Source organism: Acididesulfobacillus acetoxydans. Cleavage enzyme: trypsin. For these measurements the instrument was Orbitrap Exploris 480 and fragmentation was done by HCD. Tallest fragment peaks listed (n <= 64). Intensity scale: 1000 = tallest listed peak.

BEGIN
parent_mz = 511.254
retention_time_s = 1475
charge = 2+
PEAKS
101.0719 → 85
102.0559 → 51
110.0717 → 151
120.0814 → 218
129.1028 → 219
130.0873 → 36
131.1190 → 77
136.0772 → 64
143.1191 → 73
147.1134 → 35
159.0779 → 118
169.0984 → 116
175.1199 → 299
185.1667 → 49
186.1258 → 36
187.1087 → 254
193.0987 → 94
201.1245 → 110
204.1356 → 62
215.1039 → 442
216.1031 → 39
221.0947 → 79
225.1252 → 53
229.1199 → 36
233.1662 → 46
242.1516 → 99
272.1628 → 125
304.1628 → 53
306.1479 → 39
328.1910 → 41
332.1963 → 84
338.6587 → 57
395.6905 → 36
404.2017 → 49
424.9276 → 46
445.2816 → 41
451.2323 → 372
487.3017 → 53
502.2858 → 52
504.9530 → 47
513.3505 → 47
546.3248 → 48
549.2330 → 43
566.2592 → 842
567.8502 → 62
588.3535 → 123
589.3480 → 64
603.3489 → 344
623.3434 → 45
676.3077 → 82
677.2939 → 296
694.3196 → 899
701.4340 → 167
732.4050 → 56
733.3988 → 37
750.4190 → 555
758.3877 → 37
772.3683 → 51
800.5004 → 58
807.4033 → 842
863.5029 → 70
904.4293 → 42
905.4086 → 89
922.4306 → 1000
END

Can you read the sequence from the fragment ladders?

With a charge of 2+, the precursor at m/z 511.254 amounts to 1020.493 Da as a neutral molecule.

For the y series, read from the C-terminus and start from water plus a proton (19.018):
y1 175.1199: +156.1021 = R
y2 304.1628: +129.0429 = E
y3 451.2323: +147.0695 = F
y4 566.2592: +115.0269 = D
y5 694.3196: +128.0604 = Q
y6 807.4033: +113.0837 = L/I
y7 922.4306: +115.0273 = D
Beyond the last y ion, up to the whole peptide (MH+): 99.07 = V

The b ions, taken from the N-terminus, build up from a proton (1.007):
b2 215.1039: +214.0966 = possibly D + V
b3 328.1910: +113.0871 = L/I

Peptide match VDLQDFER; calc. mass 1020.488 Da. The masses do not tell L from I, so that choice is not read from the ladders.

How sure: very high
Marked peaks: 101.0719 is immonium Q, 102.0559 is immonium E, 120.0814 is immonium F, 175.1199 is y(1)+, 187.1087 is a(2)+, 201.1245 is int(DL-CO), 215.1039 is b(2)+, 229.1199 is int(DL), 242.1516 is int(LQ), 304.1628 is y(2)+, 328.1910 is b(3)+, 338.6587 is y(5)-H2O++, 395.6905 is y(6)-NH3++, 404.2017 is y(6)++, 451.2323 is y(3)+, 549.2330 is y(4)-NH3+, 566.2592 is y(4)+, 676.3077 is y(5)-H2O+, 677.2939 is y(5)-NH3+, 694.3196 is y(5)+, 807.4033 is y(6)+, 905.4086 is y(7)-NH3+, 922.4306 is y(7)+
Likely interfering peptide: TGIFGTLQGK, 2+, precursor 511.29. Ions: 147.1134 is y(1)+, 159.0779 is b(2)+, 204.1356 is y(2)+, 272.1628 is b(3)+, 332.1963 is y(3)+, 445.2816 is y(4)+, 546.3248 is y(5)+, 603.3489 is y(6)+, 750.4190 is y(7)+, 863.5029 is y(8)+